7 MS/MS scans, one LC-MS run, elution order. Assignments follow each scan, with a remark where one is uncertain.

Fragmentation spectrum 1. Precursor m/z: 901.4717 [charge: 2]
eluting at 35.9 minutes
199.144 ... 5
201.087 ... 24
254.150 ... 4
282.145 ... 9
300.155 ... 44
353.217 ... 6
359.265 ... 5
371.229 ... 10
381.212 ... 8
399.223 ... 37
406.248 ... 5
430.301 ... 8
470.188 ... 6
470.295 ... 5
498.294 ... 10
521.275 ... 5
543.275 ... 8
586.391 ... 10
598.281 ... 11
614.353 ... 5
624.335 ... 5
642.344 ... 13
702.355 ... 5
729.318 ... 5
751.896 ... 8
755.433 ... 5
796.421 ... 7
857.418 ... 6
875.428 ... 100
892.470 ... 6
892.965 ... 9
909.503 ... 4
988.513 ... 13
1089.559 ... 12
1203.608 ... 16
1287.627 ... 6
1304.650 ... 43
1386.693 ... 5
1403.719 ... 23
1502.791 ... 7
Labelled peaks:
199.144 int. VV
201.087 b2
282.145 b3-H2O
300.155 b3
371.229 a4
381.212 b4-H2O
399.223 b4
406.248 y3
470.188 int. PQED
470.295 a5
498.294 b5
521.275 y4
598.281 int. PQEDK
729.318 int. PQEDKM
751.896 y13++
796.421 b8-H2O
857.418 y7-H2O
875.428 y7
892.470 prec-H2O++
892.965 prec-NH3++
909.503 b9-H2O
988.513 y8
1089.559 y9
1203.608 y10
1287.627 y11-NH3
1304.650 y11
1386.693 y12-NH3
1403.719 y12
1502.791 y13
ID: EAVVVTNTIPQEDKMK - confident
PTMs: none
Formula: C77H132N20O27S
Intensity explained: 86%
Bond coverage: 10 of 15

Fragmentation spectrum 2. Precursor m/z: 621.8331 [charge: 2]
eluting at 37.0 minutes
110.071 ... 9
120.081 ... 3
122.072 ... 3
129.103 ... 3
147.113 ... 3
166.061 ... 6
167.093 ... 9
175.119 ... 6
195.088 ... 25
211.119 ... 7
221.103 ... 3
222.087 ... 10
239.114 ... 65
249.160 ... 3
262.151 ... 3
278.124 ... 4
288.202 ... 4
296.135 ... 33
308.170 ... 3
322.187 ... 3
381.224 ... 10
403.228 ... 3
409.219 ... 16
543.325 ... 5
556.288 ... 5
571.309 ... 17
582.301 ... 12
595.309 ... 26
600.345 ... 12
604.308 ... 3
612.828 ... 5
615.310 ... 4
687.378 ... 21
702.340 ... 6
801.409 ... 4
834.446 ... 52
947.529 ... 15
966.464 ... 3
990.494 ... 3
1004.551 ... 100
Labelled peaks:
110.071 immonium H
120.081 immonium F
167.093 int. HG-CO
175.119 y1
195.088 int. HG
211.119 a2
221.103 b2-H2O
239.114 b2
262.151 y2
278.124 b3-H2O
296.135 b3
308.170 int. HGI
381.224 a4
409.219 b4
543.325 y5
556.288 b5
571.309 y11++
600.345 y6
612.828 prec-H2O++
687.378 y7
834.446 y8
947.529 y9
1004.551 y10
ID: THGIFSGPAISR - confident
PTMs: none
Formula: C55H87N17O16
Intensity explained: 81%
Bond coverage: 9 of 11

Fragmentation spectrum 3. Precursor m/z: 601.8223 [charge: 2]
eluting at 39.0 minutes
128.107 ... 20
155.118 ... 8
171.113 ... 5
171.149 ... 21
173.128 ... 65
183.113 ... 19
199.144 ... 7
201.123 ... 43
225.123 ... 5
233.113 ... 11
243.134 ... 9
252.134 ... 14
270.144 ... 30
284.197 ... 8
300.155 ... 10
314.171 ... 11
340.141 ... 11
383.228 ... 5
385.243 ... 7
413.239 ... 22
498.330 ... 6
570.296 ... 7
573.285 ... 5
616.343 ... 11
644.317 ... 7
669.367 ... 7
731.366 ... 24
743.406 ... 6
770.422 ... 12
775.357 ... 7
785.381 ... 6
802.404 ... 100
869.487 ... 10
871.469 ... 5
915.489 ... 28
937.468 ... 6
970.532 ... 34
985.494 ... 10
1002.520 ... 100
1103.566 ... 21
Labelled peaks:
173.128 a2
183.113 b2-H2O
201.123 b2
233.113 y2
270.144 b3-H2O
300.155 int. IAD
383.228 b4-H2O
616.343 y5
731.366 y6
743.406 b7
785.381 y7-NH3
802.404 y7
915.489 y8
970.532 b9
985.494 y9-NH3
1002.520 y9
1103.566 y10
ID: VTSIADRLNVD - confident
PTMs: none
Formula: C50H87N15O19
Intensity explained: 70%
Bond coverage: 8 of 10

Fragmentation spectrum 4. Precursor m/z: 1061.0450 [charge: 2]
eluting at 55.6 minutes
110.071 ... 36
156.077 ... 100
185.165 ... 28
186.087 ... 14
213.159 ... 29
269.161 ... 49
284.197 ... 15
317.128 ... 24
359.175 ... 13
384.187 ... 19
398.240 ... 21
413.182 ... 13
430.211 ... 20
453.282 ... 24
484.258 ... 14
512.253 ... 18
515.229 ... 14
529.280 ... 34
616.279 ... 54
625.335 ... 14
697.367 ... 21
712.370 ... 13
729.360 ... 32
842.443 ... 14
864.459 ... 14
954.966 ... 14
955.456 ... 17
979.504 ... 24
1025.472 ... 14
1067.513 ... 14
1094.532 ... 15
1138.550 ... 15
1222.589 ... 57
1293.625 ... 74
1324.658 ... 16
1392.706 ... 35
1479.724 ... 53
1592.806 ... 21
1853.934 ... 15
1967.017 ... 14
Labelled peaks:
110.071 immonium H
156.077 y1
185.165 a2
186.087 int. AN
213.159 b2
269.161 y2
284.197 b3
317.128 int. ANM
359.175 int. NML
384.187 y3
398.240 b4
430.211 int. ANML
512.253 b5-NH3
515.229 y4
529.280 b5
616.279 y5
625.335 b6-NH3
712.370 b7-NH3
729.360 y6
842.443 y7
954.966 y18++
979.504 y8
1094.532 y9
1222.589 y11
1293.625 y12
1479.724 y14
1592.806 y15
ID: LVANMLSVAGADHIITMDLH - confident
PTMs: none
Formula: C92H153N25O28S2
Intensity explained: 78%
Bond coverage: 16 of 19

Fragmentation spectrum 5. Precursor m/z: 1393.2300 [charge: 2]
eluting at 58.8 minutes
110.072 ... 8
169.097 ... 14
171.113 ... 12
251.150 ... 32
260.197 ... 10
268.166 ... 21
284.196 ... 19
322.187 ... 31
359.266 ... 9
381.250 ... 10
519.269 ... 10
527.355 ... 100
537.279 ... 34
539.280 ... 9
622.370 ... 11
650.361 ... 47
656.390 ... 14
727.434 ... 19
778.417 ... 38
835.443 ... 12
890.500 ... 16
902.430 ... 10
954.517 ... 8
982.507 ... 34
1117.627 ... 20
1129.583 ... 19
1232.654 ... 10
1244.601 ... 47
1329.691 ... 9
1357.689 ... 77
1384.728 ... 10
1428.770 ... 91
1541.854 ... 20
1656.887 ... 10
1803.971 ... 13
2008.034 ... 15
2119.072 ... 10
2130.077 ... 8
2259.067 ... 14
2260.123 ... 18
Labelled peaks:
110.072 immonium H
169.097 int. PA
171.113 int. AV
251.150 b2
260.197 y2
268.166 int. PAV
284.196 int. AVL
322.187 b3
359.266 y3
381.250 int. PAVL
519.269 b5-H2O
527.355 y5
537.279 b5
539.280 int. PVDNL
622.370 a6
650.361 b6
656.390 y6
727.434 y7
778.417 b7
835.443 b8
890.500 y8
954.517 a9
982.507 b9
1117.627 y10
1129.583 b10
1232.654 y11
1244.601 b11
1329.691 a12
1357.689 b12
1384.728 prec-NH3++
1428.770 y13
1541.854 y14
1656.887 y15
1803.971 y16
2008.034 y18
2119.072 y19-NH3
2130.077 b19
ID: LHASQIQGFFDIPVDNLYAEPAVLK - confident
PTMs: none
Formula: C130H197N31O37
Intensity explained: 95%
Bond coverage: 18 of 24

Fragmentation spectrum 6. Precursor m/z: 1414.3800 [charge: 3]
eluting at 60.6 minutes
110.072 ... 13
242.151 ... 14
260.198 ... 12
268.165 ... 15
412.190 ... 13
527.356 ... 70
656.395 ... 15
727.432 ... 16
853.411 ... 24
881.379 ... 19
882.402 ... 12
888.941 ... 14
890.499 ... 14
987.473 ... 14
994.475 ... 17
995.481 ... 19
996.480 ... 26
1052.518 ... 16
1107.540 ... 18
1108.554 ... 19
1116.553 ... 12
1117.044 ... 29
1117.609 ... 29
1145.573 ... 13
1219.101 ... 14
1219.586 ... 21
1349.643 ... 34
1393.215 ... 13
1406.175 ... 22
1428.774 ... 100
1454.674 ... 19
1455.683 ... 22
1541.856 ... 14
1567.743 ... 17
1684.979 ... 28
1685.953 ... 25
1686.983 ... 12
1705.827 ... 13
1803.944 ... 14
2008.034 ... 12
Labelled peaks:
110.072 immonium H
242.151 int. QI
260.198 y2
268.165 int. PAV
527.356 y5
656.395 y6
727.432 y7
853.411 b16++
882.402 b9
888.941 b17++
890.499 y8
987.473 b19-H2O++
995.481 b10
996.480 b19++
1108.554 b21-NH3++
1117.044 b21++
1117.609 y10
1145.573 b22++
1219.101 b23++
1393.215 y25++
1428.774 y13
1455.683 b14
1541.856 y14
1705.827 b16
1803.944 y16
2008.034 y18
ID: MLSVAGADHIITMDLHASQIQGFFDIPVDNLYAEPAVLK via the M+1 peak - likely; MLSVAGADHIITMDLHASQIQ[Deamidated]GFFDIPVDNLYAEPAVLK - unlikely
The 1 Da shift has two readings: isotope or deamidation.

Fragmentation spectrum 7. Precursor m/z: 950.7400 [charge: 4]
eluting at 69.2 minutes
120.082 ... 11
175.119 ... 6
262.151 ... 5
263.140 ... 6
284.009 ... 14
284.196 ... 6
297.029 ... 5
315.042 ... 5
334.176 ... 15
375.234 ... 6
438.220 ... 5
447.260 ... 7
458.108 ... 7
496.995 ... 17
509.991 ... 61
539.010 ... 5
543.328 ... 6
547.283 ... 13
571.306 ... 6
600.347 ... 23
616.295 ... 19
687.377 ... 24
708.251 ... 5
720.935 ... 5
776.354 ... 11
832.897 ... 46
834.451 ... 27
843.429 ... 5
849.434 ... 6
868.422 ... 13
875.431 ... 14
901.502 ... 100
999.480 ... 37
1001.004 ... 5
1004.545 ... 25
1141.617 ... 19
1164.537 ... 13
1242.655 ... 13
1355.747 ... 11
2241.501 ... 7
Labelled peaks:
120.082 immonium F
175.119 y1
262.151 y2
263.140 int. VY
334.176 int. VYA
375.234 y3
447.260 int. VYAI
543.328 y5
571.306 y11++
600.347 y6
687.377 y7
834.451 y8
901.502 y17++
1004.545 y10
1141.617 y11
1242.655 y12
1355.747 y13
ID: [Acetyl]-TC[Carbamidomethyl]GTIC[Carbamidomethyl]HAADKLLSAGATKVYAILTHGIFSGPAISR - probable
PTMs: acetylation on the N-terminus, carbamidomethylation on C2 and carbamidomethylation on C6
Formula: C167H271N47O50S2
Intensity explained: 49%
Bond coverage: 12 of 35

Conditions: The biological source of the sample is Homo sapiens. Spectra were acquired by HCD fragmentation.